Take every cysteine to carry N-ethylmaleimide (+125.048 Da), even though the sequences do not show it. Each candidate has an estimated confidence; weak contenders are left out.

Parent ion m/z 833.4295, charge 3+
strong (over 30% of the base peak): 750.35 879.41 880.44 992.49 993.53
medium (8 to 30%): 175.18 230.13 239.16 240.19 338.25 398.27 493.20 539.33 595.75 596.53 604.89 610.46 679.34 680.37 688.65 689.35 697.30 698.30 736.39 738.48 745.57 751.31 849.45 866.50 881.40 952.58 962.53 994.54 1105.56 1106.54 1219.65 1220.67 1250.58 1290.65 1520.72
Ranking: {"QKPGVGLDAINDANLLEACIYR": 0.99}
Mods: only the fixed ones
Formula: C109H176N30O35S
Mass error: +1.3 ppm
Share of listed intensity explained: 77%
Cleavages seen: 11 of 21
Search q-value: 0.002
From protein: Farnesyl pyrophosphate synthase (FDPS, P14324)
Interpreted peaks:
- 175.18: y1
- 239.16: b2-H2O
- 338.25: y2
- 398.27: b8 2+
- 493.20: b5-NH3
- 539.33: a6
- 595.75: b12-H2O 2+
- 604.89: b12 2+
- 610.46: y9 2+
- 679.34: y4
- 697.30: b14 2+
- 750.35: y5
- 751.31: y5 13C
- 849.45: b9-NH3
- 866.50: b9
- 879.41: y6
- 880.44: y6 13C
- 962.53: b10-NH3
- 992.49: y7
- 993.53: y7 13C
- 1105.56: y8
- 1106.54: y8 13C
- 1219.65: y9
- 1220.67: y9 13C
- 1290.65: y10

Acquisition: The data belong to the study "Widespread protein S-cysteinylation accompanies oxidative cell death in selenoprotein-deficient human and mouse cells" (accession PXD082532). The study covers Homo sapiens and Mus musculus. In situ TCA precipitation, lysis with NEM thiol blocking, acetone re-precipitation, in-gel trypsin digestion; C18 nanoLC 130-min gradient, Orbitrap Fusion Lumos with FAIMS (-40/-55/-70 V), DDA with HCD and ion-trap MS2. Conditions of this sample: extract: in-gel tryptic digest. Proteins were subjected to digestion with trypsin. These are HCD spectra acquired on Orbitrap Fusion Lumos. Fragment masses are of low resolution, good to about 0.5 m/z.